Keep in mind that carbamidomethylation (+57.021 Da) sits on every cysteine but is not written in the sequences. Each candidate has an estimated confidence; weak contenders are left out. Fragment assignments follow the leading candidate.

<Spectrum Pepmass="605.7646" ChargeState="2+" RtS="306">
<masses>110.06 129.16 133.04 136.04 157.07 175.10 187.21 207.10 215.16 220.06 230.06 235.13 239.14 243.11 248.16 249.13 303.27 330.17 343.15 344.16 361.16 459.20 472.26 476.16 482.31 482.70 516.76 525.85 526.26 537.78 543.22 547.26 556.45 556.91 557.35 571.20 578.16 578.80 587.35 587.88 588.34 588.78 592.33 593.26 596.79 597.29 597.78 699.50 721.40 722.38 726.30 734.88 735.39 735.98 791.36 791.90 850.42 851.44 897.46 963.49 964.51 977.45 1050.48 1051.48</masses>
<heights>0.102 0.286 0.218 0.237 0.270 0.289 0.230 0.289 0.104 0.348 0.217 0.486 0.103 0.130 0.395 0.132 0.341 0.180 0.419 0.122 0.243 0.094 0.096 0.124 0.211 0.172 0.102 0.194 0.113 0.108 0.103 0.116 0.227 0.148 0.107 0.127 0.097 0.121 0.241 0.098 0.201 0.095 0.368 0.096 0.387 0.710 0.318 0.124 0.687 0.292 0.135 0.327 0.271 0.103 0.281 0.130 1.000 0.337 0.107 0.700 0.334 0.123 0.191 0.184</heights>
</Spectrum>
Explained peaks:
y1 +R: 175.10
y2 +K: 303.27
y4 +CE: 592.33
y5 +E: 721.40
y6 +E: 850.42
y7 +L: 963.49
y7^2+: 482.31
y8 +S: 1050.48
y8^2+: 525.85
b2 +CS: 248.16
b3 +L: 361.16
y1-H2O: 157.07
b2-H2O: 230.06
b3-H2O: 343.15
b4-H2O: 472.26
a1: 133.04
a2: 220.06
parent-H2O^2+: 596.79
y4 isotope: 593.26
y5 isotope: 722.38
y6 isotope: 851.44
y7 isotope: 964.51
Candidates:
- CSLEECEKR - 0.99
Formula: C46H79N15O19S2 | Monoisotopic mass: 1209.5118 Da | Intensity explained: 50% | Bonds covered: 7 of 8 | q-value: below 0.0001 | Observed mass: 1209.515 Da | Residues the ladder does not order: C6-E7

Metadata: Sample species: Nitrosopumilus maritimus SCM1. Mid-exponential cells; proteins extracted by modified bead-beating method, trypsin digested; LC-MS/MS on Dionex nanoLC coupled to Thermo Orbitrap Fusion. Sample details: strain: SCM1; material: whole cells; medium: trace metal clean medium with 1 mM ammonia. Proteins were digested with trypsin. The mass spectrometer was Orbitrap Fusion. Fragment m/z values are accurate only to about 0.5.